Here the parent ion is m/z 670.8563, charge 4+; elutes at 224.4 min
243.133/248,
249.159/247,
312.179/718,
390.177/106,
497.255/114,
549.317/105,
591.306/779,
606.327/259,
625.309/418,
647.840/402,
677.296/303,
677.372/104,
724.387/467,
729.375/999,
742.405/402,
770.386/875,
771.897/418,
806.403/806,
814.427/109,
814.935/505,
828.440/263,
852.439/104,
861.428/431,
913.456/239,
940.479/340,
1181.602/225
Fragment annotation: 729.375 -> y13++, 770.386 -> b9, 591.306 -> y11++, 724.387 -> y7, 625.309 -> y6, 647.840 -> y12++, 940.479 -> b11, 1181.602 -> y11, 497.255 -> y5, 814.427 -> y15++
Putative peptide: VAAQQASGGLGLGLYISEQIVQAHGGR
Certainty: strong
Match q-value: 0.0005
Order taken from the database: V1-G9, L10-G11, G13-L14, S17-I20, A23-R27

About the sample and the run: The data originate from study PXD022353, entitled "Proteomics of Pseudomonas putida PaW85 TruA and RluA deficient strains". Derived from Pseudomonas putida KT2440. Digestion protease: trypsin. The mass spectrometer was LTQ Orbitrap XL.